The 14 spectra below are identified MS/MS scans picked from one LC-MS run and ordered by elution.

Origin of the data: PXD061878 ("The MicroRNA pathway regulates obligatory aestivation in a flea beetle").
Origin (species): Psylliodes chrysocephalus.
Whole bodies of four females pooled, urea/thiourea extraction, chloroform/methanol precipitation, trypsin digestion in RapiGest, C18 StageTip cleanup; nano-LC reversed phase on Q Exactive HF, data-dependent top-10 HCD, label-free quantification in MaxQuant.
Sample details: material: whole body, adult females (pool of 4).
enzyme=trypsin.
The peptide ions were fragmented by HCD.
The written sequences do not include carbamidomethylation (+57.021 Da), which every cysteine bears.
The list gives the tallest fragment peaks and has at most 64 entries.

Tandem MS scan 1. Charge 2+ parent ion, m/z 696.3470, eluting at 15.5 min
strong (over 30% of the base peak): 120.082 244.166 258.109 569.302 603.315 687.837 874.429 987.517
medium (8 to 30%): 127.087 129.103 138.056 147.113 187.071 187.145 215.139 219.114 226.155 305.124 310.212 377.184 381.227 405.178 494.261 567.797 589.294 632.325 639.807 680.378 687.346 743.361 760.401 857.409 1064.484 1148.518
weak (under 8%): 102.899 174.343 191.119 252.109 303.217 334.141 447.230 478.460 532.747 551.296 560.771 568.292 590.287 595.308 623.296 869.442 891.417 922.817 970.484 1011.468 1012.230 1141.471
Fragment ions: 147.113: y1 +K, 244.166: y2 +P, 381.227: y3 +H, 632.325: y5 +HN, 874.429: y7 +NQ, 987.517: y8 +L, 494.261: y8++, 567.797: y9++ +F, 603.315: y10++ +A, 187.071: b2 +AD, 258.109: b3 +A, 405.178: b4 +F, 1011.468: b9, 1148.518: b10 +H, 623.296: b11++ +P, 129.103: y1-H2O, 226.155: y2-H2O, 743.361: y6-NH3, 857.409: y7-NH3, 970.484: y8-NH3, 377.184: a4, 687.346: parent-H2O++, 687.837: parent-NH3++, 191.119: int(AF-CO), 219.114: int(AF), 252.109: int(HN), 334.141: int(DAF), 120.082: immonium F
Best hit: ADAFLNQHNHPK
Reliability: 0.99
Error: +3.8 ppm | Share of listed intensity explained: 69% | Order not fixed by the main ion series: A1-D2, N6-Q7, H8-N9

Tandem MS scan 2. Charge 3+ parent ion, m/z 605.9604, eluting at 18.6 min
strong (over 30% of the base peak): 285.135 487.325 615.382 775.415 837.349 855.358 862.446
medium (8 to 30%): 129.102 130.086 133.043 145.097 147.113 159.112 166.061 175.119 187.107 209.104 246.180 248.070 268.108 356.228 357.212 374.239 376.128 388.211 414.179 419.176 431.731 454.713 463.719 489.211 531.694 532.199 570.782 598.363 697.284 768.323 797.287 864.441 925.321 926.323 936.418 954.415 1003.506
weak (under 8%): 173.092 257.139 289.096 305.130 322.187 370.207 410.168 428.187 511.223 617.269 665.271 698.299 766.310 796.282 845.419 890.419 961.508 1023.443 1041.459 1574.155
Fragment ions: 147.113: y1 +K, 246.180: y2 +V, 374.239: y3 +Q, 487.325: y4 +L, 615.382: y5 +Q, 775.415: y6 +C, 388.211: y6++, 862.446: y7 +S, 431.731: y7++, 961.508: y8 +V, 173.092: b2 +AT, 511.223: b5 +NSH, 697.284: b7 +GE, 768.323: b8 +A, 855.358: b9 +S, 428.187: b9++, 954.415: b10 +V, 1041.459: b11 +S, 665.271: b13++ +CQ, 129.102: y1-H2O, 130.086: y1-NH3, 356.228: y3-H2O, 357.212: y3-NH3, 598.363: y5-NH3, 845.419: y7-NH3, 837.349: b9-H2O, 419.176: b9-H2O++, 936.418: b10-H2O, 1023.443: b11-H2O, 145.097: a2, 159.112: int(SV-CO), 187.107: int(SV), 248.070: int(SC), 289.096: int(CQ), 370.207: int(QLQ), 376.128: int(SCQ), 489.211: int(SCQL), 133.043: immonium C(cam)
Best hit: ATNSHGEASVSCQLQVK
Reliability: 0.99
Error: +0.7 ppm | Share of listed intensity explained: 70% | Order not fixed by the main ion series: A1-T2, N3-H5, G6-E7

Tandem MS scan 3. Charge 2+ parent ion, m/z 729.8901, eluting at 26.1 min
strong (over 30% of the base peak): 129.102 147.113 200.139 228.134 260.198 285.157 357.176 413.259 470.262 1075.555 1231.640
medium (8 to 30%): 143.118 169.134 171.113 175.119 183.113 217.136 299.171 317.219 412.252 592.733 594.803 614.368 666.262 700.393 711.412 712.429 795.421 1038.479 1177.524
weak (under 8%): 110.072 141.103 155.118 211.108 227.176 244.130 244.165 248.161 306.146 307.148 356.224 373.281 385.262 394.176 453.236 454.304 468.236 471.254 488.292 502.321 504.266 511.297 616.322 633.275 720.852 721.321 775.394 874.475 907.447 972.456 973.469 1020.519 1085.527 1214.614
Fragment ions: 147.113: y1 +K, 260.198: y2 +L, 511.297: y4 +NH, 711.412: y6 +TV, 874.475: y7 +Y, 1075.555: y9 +SN, 1231.640: y11 +GV, 616.322: y11++, 228.134: b2 +NI, 285.157: b3 +G, 471.254: b5 +VS, 129.102: y1-H2O, 1214.614: y11-NH3, 211.108: b2-NH3, 200.139: a2, 143.118: int(IG-CO), 171.113: int(IG), 244.130: int(GVS), 110.072: immonium H
Best hit: NIGVSNYTVNHLK
Reliability: 0.99
Error: +2.0 ppm | Share of listed intensity explained: 50% | Order not fixed by the main ion series: N1-I2, T8-V9, N10-H11

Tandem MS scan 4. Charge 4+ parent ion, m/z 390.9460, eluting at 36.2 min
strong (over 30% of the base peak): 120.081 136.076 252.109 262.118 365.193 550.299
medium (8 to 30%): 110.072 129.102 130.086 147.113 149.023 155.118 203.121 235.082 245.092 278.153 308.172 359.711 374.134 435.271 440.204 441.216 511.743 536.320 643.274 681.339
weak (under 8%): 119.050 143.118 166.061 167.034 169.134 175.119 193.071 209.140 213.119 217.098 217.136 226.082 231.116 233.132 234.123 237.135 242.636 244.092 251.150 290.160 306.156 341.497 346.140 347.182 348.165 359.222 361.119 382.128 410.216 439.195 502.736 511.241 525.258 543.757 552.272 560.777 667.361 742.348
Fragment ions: 147.113: y1 +K, 278.153: y2 +M, 441.216: y3 +Y, 643.274: y5 +SD, 742.348: y6 +V, 440.204: y7++ +H, 525.258: y9++ +GI, 252.109: b2 +NH, 365.193: b3 +I, 410.216: b7++, 560.777: b10++ +VSD, 129.102: y1-H2O, 130.086: y1-NH3, 235.082: b2-NH3, 347.182: b3-H2O, 348.165: b3-NH3, 552.272: b10-NH3++, 209.140: int(HV-CO), 237.135: int(HV), 251.150: int(HI), 308.172: int(GIH), 439.195: int(HVSD), 110.072: immonium H, 120.081: immonium F, 136.076: immonium Y
Best hit: NHIFGIHVSDYMK
Reliability: 0.99
Error: -0.4 ppm | Share of listed intensity explained: 55% | Order not fixed by the main ion series: N1-H2, G5-I6, S9-D10

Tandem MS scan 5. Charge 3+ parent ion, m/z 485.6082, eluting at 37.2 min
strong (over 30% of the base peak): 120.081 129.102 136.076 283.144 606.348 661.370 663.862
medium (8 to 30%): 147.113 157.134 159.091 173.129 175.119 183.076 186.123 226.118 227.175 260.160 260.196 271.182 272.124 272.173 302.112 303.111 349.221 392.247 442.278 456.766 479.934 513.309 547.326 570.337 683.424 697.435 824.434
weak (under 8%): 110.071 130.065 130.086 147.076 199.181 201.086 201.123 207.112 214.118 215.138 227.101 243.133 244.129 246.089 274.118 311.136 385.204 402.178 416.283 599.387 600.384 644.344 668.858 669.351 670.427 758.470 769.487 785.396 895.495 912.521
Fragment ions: 175.119: y1 +R, 272.173: y2 +P, 271.182: y4++ +LR, 392.247: y6++ +LE, 912.521: y7 +E, 456.766: y7++, 513.309: y8++ +I, 606.348: y9++ +W, 663.862: y10++ +D, 244.129: b2 +KD, 895.495: y7-NH3, 226.118: b2-H2O, 227.101: b2-NH3, 479.934: parent-NH3+++, 159.091: immonium W
Best hit: KDWIELELRPR
Reliability: 0.99
Error: -0.9 ppm | Share of listed intensity explained: 33% | Order not fixed by the main ion series: L6-E7, L8-R9

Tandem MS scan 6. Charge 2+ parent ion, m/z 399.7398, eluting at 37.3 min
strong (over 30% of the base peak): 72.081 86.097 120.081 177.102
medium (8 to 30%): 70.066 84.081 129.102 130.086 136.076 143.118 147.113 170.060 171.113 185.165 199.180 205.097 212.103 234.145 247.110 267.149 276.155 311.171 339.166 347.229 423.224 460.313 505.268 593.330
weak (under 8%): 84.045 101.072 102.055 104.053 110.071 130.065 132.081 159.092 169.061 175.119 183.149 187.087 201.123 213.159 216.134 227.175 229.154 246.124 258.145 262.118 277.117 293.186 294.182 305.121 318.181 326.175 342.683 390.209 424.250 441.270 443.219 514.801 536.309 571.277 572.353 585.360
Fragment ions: 147.113: y1 +K, 234.145: y2 +S, 347.229: y3 +L, 460.313: y4 +I, 169.061: b2 +[-17.0265]-QG, 339.166: b4 +AV, 129.102: y1-H2O, 130.086: y1-NH3, 216.134: y2-H2O, 84.045: a1, 212.103: a3, 311.171: a4, 72.081: immonium V, 84.081: immonium K-NH3, 86.097: immonium L/I, 101.072: immonium Q
Best hit: [-17.0265]-QGAVILSK
Reliability: 0.99
Error: +0.4 ppm | Share of listed intensity explained: 36% | Order not fixed by the main ion series: Q1-G2, A3-V4

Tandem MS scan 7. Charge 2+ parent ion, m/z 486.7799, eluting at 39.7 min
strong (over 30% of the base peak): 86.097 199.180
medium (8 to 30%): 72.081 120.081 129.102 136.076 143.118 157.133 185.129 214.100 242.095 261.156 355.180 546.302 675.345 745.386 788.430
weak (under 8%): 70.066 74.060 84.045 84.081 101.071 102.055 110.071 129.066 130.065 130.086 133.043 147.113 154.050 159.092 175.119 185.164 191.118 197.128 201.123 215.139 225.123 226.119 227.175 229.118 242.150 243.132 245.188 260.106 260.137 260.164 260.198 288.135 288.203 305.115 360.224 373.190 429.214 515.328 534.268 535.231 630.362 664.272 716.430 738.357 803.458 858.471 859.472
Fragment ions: 147.113: y1 +K, 261.156: y2 +N, 360.224: y3 +V, 546.302: y4 +W, 675.345: y5 +E, 788.430: y6 +I, 859.472: y7 +A, 185.129: b2 +LA, 129.102: y1-H2O, 130.086: y1-NH3, 157.133: a2, 215.139: int(IE-CO), 225.123: int(IE-H2O), 243.132: int(IE), 429.214: int(IEW), 72.081: immonium V, 84.045: immonium E-H2O, 84.081: immonium K-NH3, 86.097: immonium L/I, 102.055: immonium E, 159.092: immonium W
Best hit: LAIEWVNK
Reliability: 0.99
Error: +1.3 ppm | Share of listed intensity explained: 54% | Order not fixed by the main ion series: none

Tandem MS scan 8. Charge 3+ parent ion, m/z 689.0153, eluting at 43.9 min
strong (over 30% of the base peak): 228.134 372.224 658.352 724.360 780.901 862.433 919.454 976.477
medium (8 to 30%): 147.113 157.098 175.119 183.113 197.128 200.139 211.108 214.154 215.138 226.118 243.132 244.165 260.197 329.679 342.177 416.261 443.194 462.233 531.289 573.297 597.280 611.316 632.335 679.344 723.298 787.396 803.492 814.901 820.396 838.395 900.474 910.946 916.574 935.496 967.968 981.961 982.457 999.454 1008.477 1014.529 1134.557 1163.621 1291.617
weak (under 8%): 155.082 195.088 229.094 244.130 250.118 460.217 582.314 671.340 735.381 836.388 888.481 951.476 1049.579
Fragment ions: 175.119: y1 +R, 416.261: y3 +IQ, 531.289: y4 +D, 632.335: y5 +T, 820.396: y7 +MG, 1008.477: y9 +ST, 1291.617: y11 +PW, 724.360: y12++ +R, 780.901: y13++ +I, 862.433: y14++ +Y, 919.454: y15++ +N, 976.477: y16++ +N, 228.134: b2 +LN, 342.177: b3 +N, 910.946: y15-NH3++, 967.968: y16-NH3++, 211.108: b2-NH3, 200.139: a2, 229.094: int(NN)
Best hit: LNNYIRPWSTMGTDIQR
Reliability: 0.99
Error: +1.4 ppm | Share of listed intensity explained: 51% | Order not fixed by the main ion series: P7-W8, S9-T10, M11-G12, I15-Q16

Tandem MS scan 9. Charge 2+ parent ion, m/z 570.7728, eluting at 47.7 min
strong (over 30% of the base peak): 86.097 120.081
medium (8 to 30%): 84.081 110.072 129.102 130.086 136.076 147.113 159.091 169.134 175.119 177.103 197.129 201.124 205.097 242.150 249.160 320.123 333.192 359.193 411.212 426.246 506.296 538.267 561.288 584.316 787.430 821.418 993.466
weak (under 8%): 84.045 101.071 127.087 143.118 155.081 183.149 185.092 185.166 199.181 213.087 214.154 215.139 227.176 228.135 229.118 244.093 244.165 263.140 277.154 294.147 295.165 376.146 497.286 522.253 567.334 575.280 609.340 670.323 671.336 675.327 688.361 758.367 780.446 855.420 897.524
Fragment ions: 147.113: y1 +K, 333.192: y2 +W, 609.340: y4 +YI, 821.418: y6 +PD, 411.212: y6++, 993.466: y8 +GD, 205.097: b2 +FG, 320.123: b3 +D, 129.102: y1-H2O, 130.086: y1-NH3, 177.103: a2, 185.092: int(DP-CO), 213.087: int(DP), 249.160: int(YI-CO), 277.154: int(YI), 84.081: immonium K-NH3, 86.097: immonium L/I, 120.081: immonium F, 136.076: immonium Y, 159.091: immonium W
Best hit: FGDPDYIWK
Reliability: 0.99
Error: +2.0 ppm | Share of listed intensity explained: 55% | Order not fixed by the main ion series: P4-D5, Y6-I7

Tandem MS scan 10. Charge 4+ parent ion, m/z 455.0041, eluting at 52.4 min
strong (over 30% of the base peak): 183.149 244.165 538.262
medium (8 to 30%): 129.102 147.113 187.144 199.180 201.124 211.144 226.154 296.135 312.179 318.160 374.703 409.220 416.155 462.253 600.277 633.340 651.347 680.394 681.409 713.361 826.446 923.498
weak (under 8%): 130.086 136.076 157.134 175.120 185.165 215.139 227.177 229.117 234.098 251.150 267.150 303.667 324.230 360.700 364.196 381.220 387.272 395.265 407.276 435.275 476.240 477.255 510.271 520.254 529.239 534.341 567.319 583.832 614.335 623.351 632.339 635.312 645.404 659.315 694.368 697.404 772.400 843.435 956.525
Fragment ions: 147.113: y1 +K, 244.165: y2 +P, 659.315: y5 +HYD, 772.400: y6 +L, 843.435: y7 +A, 956.525: y8 +L, 583.832: y10++ +PI, 381.220: y13++++ +LEL, 296.135: b3 +GTH, 409.220: b4 +L, 538.262: b5 +E, 651.347: b6 +L, 374.703: b7++ +P, 129.102: y1-H2O, 130.086: y1-NH3, 226.154: y2-H2O, 520.254: b5-H2O, 633.340: b6-H2O, 623.351: a6, 324.230: int(LPI), 395.265: int(PILA), 416.155: int(HYD), 529.239: int(LHYD), 645.404: int(PILALH), 136.076: immonium Y
Best hit: GTHLELPILALHYDPK
Reliability: 0.99
Error: -0.6 ppm | Share of listed intensity explained: 50% | Order not fixed by the main ion series: G1-H3, H12-D14

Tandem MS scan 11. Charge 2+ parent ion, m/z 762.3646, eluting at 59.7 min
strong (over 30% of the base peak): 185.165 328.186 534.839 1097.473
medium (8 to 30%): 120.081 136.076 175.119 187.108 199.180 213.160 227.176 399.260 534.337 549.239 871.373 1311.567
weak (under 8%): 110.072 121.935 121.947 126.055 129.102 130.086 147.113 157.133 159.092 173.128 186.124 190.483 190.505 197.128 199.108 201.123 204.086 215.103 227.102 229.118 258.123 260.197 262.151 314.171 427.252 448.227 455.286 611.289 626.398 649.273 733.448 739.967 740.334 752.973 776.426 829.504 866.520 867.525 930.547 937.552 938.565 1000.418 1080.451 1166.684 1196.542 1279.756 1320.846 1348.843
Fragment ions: 175.119: y1 +R, 262.151: y2 +S, 448.227: y3 +W, 611.289: y4 +Y, 740.334: y5 +E, 871.373: y6 +M, 1000.418: y7 +E, 1097.473: y8 +P, 549.239: y8++, 1196.542: y9 +V, 1311.567: y10 +D, 213.160: b2 +LV, 328.186: b3 +D, 427.252: b4 +V, 1080.451: y8-NH3, 185.165: a2, 399.260: a4, 187.108: int(VD-CO), 197.128: int(VP), 199.108: int(PE-CO), 215.103: int(VD), 227.102: int(PE), 314.171: int(VDV), 136.076: immonium Y, 159.092: immonium W
Best hit: LVDVPEMEYWSR
Reliability: 0.99
Error: +1.3 ppm | Share of listed intensity explained: 67% | Order not fixed by the main ion series: L1-V2

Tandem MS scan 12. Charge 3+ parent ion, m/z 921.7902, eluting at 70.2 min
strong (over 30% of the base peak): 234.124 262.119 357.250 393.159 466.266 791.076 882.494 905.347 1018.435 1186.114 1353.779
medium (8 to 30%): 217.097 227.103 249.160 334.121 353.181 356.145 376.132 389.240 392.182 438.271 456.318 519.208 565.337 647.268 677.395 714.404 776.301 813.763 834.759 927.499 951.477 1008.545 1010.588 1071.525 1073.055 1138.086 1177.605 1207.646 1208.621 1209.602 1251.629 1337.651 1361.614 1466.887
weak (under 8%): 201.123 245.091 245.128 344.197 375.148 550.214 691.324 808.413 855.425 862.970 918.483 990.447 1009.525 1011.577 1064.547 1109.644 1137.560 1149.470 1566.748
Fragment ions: 389.240: y3 +LEK, 714.404: y6 +PID, 882.494: y8 +PA, 1010.588: y9 +K, 1109.644: y10 +V, 1353.779: y12 +PF, 677.395: y12++, 862.970: y15++ +EEI, 1008.545: y17++ +YQ, 1073.055: y18++ +E, 1186.114: y20++ +PE, 791.076: y20+++, 1251.629: y21++ +M, 834.759: y21+++, 262.119: b2 +NF, 393.159: b3 +M, 918.483: y16-NH3++, 1064.547: y18-NH3++, 1177.605: y20-NH3++, 245.091: b2-NH3, 375.148: b3-H2O, 376.132: b3-NH3, 234.124: a2, 227.103: int(PE), 245.128: int(PF), 344.197: int(PFV), 356.145: int(PEE), 519.208: int(PEEY), 550.214: int(EEYQ), 647.268: int(PEEYQ)
Best hit: NFMPEEYQEEIPFVKPAPIDLEK
Reliability: 0.99
Error: -0.9 ppm | Share of listed intensity explained: 62% | Order not fixed by the main ion series: N1-F2, P4-E5, Y7-Q8, E9-I11, P12-F13, P16-A17, P18-D20, L21-K23

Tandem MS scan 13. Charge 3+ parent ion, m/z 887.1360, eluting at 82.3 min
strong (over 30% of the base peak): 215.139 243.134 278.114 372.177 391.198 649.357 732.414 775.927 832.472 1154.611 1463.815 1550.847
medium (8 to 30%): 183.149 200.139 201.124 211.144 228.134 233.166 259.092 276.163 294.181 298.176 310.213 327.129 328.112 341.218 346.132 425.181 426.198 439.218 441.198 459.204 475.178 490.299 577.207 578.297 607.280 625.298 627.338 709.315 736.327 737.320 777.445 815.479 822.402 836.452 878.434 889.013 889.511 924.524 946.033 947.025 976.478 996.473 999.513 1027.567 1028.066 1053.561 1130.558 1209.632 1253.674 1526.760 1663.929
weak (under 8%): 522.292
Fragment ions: 439.218: y3 +YEK, 649.357: y5 +PI, 777.445: y6 +K, 924.524: y7 +F, 1053.561: y8 +E, 1154.611: y9 +T, 1253.674: y10 +V, 627.338: y10++, 1463.815: y12 +PI, 732.414: y12++, 1550.847: y13 +S, 775.927: y13++, 1663.929: y14 +I, 832.472: y14++, 889.013: y15++ +L, 946.033: y16++ +N, 1027.567: y17++ +Y, 243.134: b2 +IE, 372.177: b3 +E, 459.204: b4 +S, 996.473: b8, 441.198: b4-H2O, 215.139: a2, 183.149: int(PI-CO), 200.139: int(NL-CO), 201.124: int(IS), 211.144: int(PI), 228.134: int(NL), 259.092: int(EE), 278.114: int(YN), 298.176: int(ISP), 310.213: int(PIV), 341.218: int(NLI), 391.198: int(YNL), 425.181: int(FYN), 889.511: y15++ M+1, 1028.066: y17++ M+1
Best hit: IEESFYNLISPIVTEFKPIYEK
Reliability: 0.99
Error: +1.1 ppm | Share of listed intensity explained: 76% | Order not fixed by the main ion series: I1-E2, P11-I12, P18-I19, Y20-K22

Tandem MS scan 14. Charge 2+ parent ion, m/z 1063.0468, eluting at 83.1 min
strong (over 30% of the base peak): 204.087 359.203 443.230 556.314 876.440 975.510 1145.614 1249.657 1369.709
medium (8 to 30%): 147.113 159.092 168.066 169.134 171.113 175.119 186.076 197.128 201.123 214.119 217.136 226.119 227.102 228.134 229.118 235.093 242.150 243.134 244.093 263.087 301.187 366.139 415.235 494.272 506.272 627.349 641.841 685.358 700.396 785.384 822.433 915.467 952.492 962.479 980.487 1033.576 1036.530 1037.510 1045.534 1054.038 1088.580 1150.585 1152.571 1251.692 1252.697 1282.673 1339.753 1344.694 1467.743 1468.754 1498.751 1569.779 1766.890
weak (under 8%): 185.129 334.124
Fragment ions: 175.119: y1 +R, 359.203: y3 +PS, 506.272: y4 +F, 876.440: y7 +PCL, 975.510: y8 +V, 1088.580: y9 +I, 1145.614: y10 +G, 1282.673: y11 +H, 641.841: y11++, 1369.709: y12 +S, 685.358: y12++, 1498.751: y13 +E, 1569.779: y14 +A, 915.467: y16++ +FL, 443.230: b4, 556.314: b5 +L, 627.349: b6 +A, 980.487: b9 +ESH, 1037.510: b10 +G, 1150.585: b11 +I, 1249.657: b12 +V, 1766.890: b16, 962.479: b9-H2O, 415.235: a4, 952.492: a9, 1054.038: parent-H2O++, 169.134: int(VP-CO), 171.113: int(GI), 185.129: int(AL), 197.128: int(VP)
Best hit: [-17.0265]-QALFLAESHGIVPCLFPSR
Reliability: 0.99
Error: -1.7 ppm | Share of listed intensity explained: 63% | Order not fixed by the main ion series: Q1-L3, P13-L15, P17-S18